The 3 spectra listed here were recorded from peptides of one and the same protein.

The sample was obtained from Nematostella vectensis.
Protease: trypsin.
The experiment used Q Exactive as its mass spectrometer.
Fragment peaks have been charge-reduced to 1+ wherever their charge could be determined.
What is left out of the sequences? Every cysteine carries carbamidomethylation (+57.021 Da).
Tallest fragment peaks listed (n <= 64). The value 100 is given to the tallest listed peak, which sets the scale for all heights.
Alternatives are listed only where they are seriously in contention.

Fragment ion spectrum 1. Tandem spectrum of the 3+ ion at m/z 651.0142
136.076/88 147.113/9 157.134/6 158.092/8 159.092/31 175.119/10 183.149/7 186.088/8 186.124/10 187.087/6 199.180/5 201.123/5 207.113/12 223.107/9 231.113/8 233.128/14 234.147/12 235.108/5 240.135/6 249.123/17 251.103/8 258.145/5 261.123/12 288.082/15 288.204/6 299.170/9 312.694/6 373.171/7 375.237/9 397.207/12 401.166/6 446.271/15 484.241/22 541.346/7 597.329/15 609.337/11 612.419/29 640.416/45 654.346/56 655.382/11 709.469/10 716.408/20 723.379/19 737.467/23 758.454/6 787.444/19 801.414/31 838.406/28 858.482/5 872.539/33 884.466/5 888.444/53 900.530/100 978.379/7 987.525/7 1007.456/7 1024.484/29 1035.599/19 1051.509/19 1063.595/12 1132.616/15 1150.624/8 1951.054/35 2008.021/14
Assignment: LALRSVPYYSFGLSYSK - very high
Peaks accounted for: [(900.53, "b8"), (136.08, "imm(Y)"), (654.35, "y6"), (888.44, "y8"), (640.42, "b6"), (872.54, "a8"), (801.41, "y7"), (612.42, "a6"), (737.47, "b7"), (484.24, "y4"), (1051.51, "y9"), (1035.60, "a9"), (597.33, "y5"), (1132.62, "b10-H2O"), (233.13, "PY-CO internal"), (397.21, "y3"), (207.11, "SF-CO internal"), (261.12, "PY internal"), (1063.60, "b9"), (234.15, "y2"), (709.47, "a7"), (147.11, "y1"), (223.11, "YS-CO internal"), (1150.62, "b10"), (251.10, "YS internal"), (541.35, "b5"), (240.14, "GLS-H2O internal"), (157.13, "a2"), (258.15, "GLS internal"), (201.12, "LS internal"), (235.11, "SF internal")]

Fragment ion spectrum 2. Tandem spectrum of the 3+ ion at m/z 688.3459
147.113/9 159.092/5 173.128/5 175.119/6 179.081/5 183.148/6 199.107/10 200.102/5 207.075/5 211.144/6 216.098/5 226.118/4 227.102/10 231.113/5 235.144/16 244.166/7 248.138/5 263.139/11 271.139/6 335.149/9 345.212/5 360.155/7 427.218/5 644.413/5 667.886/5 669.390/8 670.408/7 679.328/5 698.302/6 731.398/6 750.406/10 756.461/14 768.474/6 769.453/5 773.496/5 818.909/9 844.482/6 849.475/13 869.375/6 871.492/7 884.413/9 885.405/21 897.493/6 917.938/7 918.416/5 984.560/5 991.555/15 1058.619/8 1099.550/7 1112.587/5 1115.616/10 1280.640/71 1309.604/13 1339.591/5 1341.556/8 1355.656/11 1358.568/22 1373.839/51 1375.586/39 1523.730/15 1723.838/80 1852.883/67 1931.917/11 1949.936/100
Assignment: LPESLQDIRELAYAECR - very high
Peaks accounted for: [(1949.94, "y16"), (1723.84, "y14"), (1280.64, "y10"), (1852.88, "y15"), (1523.73, "y12"), (1931.92, "y16-H2O"), (227.10, "PE internal"), (199.11, "PE-CO internal"), (818.91, "y13++"), (335.15, "y2"), (917.94, "y15-H2O++"), (175.12, "y1"), (183.15, "a2"), (211.14, "b2"), (427.22, "b4")]

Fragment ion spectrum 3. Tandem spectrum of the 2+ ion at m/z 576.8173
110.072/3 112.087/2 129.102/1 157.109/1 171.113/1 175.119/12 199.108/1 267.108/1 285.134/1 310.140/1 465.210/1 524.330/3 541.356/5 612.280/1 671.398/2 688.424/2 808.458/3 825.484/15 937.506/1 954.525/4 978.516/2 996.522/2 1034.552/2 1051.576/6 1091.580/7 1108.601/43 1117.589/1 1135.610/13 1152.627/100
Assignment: TPEHFPIRR - very high
Peaks accounted for: [(1152.63, "precursor"), (825.48, "y6"), (175.12, "y1"), (1051.58, "y8"), (541.36, "y4"), (954.53, "y7"), (808.46, "y6-NH3"), (524.33, "y4-NH3"), (110.07, "imm(H)"), (978.52, "b8"), (671.40, "y5-NH3"), (112.09, "imm(R-NH3)"), (688.42, "y5"), (1034.55, "y8-NH3"), (171.11, "a2"), (612.28, "b5"), (157.11, "y1-H2O"), (937.51, "y7-NH3"), (465.21, "b4"), (199.11, "b2"), (310.14, "b3-H2O")]

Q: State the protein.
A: Vitellogenin (NEMVEDRAFT_v1g205229, A7S177).

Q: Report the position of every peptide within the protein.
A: TPEHFPIRR (506-514), LALRSVPYYSFGLSYSK (697-713), LPESLQDIRELAYAECR (1305-1321).

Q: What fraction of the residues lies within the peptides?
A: A total of 43 of 1488 residues (3%).